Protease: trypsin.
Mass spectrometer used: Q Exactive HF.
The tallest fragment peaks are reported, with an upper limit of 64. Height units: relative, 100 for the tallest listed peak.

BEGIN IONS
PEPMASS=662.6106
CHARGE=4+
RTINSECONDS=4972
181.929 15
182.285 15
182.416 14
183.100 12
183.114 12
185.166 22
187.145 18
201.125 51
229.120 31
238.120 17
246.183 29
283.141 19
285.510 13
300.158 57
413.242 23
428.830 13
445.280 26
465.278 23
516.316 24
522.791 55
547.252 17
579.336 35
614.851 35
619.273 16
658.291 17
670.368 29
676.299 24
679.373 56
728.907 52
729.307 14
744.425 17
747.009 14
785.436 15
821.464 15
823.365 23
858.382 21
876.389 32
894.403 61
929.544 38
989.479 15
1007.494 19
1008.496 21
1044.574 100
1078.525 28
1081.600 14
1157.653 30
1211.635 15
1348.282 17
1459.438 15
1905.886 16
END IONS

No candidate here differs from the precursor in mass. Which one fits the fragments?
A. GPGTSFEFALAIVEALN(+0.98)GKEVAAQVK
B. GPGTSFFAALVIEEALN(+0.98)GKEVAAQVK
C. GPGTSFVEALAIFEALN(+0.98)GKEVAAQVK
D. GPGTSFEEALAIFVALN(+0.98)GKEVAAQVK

GPGTSFEFALAIVEALN(+0.98)GKEVAAQVK, labeled A. b and y ion matches: 19 for A, 13 for B, 13 for C and 14 for D.

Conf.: 0.99
What each peak is: [(201.13, "internal VE-CO"), (229.12, "internal VE"), (246.18, "y2"), (300.16, "internal VEA"), (413.24, "internal AIVE"), (445.28, "y4"), (465.28, "y9++"), (516.32, "y5"), (522.79, "y10++"), (547.25, "b6"), (579.34, "y11++"), (614.85, "y12++"), (619.27, "internal PGTSFE"), (658.29, "b7-H2O"), (670.37, "y13-H2O++"), (676.30, "b7"), (679.37, "y13++"), (728.91, "y14++"), (744.43, "y7"), (823.37, "b8"), (876.39, "b9-H2O"), (894.40, "b9"), (929.54, "y9"), (989.48, "b10-H2O"), (1007.49, "b10"), (1008.50, "b20-NH3++"), (1044.57, "y10"), (1078.53, "b11"), (1157.65, "y11")]